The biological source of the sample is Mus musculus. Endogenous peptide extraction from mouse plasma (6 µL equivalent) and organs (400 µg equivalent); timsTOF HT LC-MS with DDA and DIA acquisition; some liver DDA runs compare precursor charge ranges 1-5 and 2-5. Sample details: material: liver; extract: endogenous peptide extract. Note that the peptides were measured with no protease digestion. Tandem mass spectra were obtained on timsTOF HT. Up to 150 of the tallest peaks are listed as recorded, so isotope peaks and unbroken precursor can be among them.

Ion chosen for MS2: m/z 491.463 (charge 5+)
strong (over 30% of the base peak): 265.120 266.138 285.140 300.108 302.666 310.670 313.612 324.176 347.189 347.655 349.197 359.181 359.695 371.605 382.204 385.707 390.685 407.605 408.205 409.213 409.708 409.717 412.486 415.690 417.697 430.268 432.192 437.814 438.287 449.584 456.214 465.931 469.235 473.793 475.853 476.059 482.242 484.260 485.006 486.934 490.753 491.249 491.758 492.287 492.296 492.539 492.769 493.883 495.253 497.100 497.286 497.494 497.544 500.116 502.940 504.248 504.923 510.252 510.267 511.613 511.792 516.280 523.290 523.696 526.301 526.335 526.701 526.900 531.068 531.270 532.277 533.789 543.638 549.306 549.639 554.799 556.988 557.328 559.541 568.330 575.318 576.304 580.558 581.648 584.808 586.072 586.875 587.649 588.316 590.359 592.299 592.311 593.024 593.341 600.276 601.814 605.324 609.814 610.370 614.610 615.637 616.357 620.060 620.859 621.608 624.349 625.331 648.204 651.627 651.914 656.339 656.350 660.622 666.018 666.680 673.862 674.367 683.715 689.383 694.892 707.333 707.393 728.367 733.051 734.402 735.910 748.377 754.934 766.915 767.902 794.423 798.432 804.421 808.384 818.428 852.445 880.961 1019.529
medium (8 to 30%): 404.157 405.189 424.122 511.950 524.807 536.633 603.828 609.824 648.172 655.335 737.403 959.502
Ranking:
#1 TTKQSFDLSVKAQYKKNSDKH 90%
Formula: C107H173N31O35
Calculated mass: 2452.2710 Da
Protein match: Apolipoprotein B-100 (Apob, E9Q414)
Location: 3158-3178
Organism: Mus musculus
Observed mass: 2452.279 Da
Explained peaks: 600.276 y5, 728.367 y6, 1019.529 y8, 510.267 y8(2+), 609.814 y10(2+), 673.862 y11(2+), 449.584 y11(3+), 766.915 y13(2+), 511.613 y13(3+), 549.306 y14(3+), 880.961 y15(2+), 587.649 y15(3+), 347.189 b6(2+), 808.384 b7, 609.824 b11-NH3(2+), 818.428 precursor(3+), 511.950 y13(3+) isotope, 549.639 y14(3+) isotope, 674.367 y11(2+) isotope